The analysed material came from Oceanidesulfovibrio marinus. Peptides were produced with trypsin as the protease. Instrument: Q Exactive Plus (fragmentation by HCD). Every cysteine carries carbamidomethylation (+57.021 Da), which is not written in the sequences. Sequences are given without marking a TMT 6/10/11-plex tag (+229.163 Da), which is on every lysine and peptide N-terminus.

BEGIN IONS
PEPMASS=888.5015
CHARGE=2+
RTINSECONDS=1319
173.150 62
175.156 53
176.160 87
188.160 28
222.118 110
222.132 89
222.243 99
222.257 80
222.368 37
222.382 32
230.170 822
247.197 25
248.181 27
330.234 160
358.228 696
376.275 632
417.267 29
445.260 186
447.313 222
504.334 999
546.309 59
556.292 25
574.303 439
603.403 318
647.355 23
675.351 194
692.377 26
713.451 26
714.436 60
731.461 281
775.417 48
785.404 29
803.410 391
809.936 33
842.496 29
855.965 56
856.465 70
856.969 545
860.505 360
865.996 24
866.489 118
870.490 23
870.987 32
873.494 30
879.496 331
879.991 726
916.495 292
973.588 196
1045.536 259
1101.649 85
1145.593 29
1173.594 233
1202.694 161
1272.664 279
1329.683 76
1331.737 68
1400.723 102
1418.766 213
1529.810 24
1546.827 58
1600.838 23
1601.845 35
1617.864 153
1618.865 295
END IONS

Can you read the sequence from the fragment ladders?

The 2+ precursor ion, m/z 888.5015, has neutral mass 1774.988 Da.

y ladder as read from the C-terminus, with water plus a proton (19.018) as the base:
y1 376.275: +357.257 = K(+229.16)
y2 447.313: +71.038 = A
y3 504.334: +57.021 = G
y4 603.403: +99.069 = V
y5 731.461: +128.058 = Q
y6 860.505: +129.044 = E
y7 973.588: +113.083 = L/I
y8 1101.649: +128.061 = Q
y9 1202.694: +101.045 = T
y10 1331.737: +129.043 = E
y11 1418.766: +87.029 = S
Delta mass, final y ion to intact peptide (MH+): 357.23 = Q with the terminal +229.16

From the N-terminus, the b series, with one proton (1.007) as its origin:
b1 358.228: +357.221 = Q with the terminal +229.16
b2 445.260: +87.032 = S
b3 574.303: +129.043 = E
b4 675.351: +101.048 = T
b5 803.410: +128.059 = Q
b6 916.495: +113.085 = L/I
b7 1045.536: +129.041 = E
b8 1173.594: +128.058 = Q
b9 1272.664: +99.070 = V
b10 1329.683: +57.019 = G
b11 1400.723: +71.040 = A
From the last b ion up to MH+ less water: 357.26 = K(+229.16)

Matched peptide: QSETQIEQVGAK. Calculated mass: 1774.983 Da. These steps cannot tell L from I.

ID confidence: 99%
Peak identities:
cleaved tag 230.170
a_1 330.234
b_1 358.228
y_1 376.275
a_2 417.267
b_2 445.260
y_2 447.313
y_3 504.334
a_3 546.309
b_3-H2O 556.292
b_3 574.303
y_4 603.403
a_4 647.355
b_4 675.351
y_5-NH3 714.436
y_5 731.461
a_5 775.417
b_5-H2O 785.404
b_5 803.410
y_6-H2O 842.496
y_6 860.505
p-H2O^2 879.496
p-NH3^2 879.991
b_6 916.495
y_7 973.588
b_7 1045.536
y_8 1101.649
a_8 1145.593
b_8 1173.594
y_9 1202.694
b_9 1272.664
b_10 1329.683
y_10 1331.737
b_11 1400.723
y_11 1418.766